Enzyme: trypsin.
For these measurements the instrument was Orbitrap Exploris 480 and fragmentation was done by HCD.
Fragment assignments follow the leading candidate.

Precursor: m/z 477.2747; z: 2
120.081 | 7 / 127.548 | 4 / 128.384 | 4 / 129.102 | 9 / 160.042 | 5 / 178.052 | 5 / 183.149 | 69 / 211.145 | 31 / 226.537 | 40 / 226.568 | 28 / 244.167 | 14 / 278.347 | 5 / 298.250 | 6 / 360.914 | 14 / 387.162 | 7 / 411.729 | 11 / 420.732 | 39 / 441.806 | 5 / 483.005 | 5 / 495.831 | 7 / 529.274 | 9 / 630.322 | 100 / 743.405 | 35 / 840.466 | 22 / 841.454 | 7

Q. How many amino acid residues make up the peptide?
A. It contains 9 residues.

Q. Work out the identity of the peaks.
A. 244.167 is y2 +PK, 529.274 is y5 +GNN, 630.322 is y6 +T, 743.405 is y7 +I, 840.466 is y8 +P, 420.732 is y8++, 211.145 is b2 +IP, 129.102 is y1-H2O, 411.729 is y8-H2O++, 183.149 is a2, 387.162 is internal TGNN

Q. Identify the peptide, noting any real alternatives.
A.
1) IPITGNNPK, probability 0.99

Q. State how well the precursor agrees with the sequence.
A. The error is +0.7 ppm, given a calculated m/z of 477.2744.

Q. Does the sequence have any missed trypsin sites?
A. No missed sites.

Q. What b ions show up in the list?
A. b2.

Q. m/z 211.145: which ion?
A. m/z 211.145: b2, the first 2 residues (IP), charge 1+.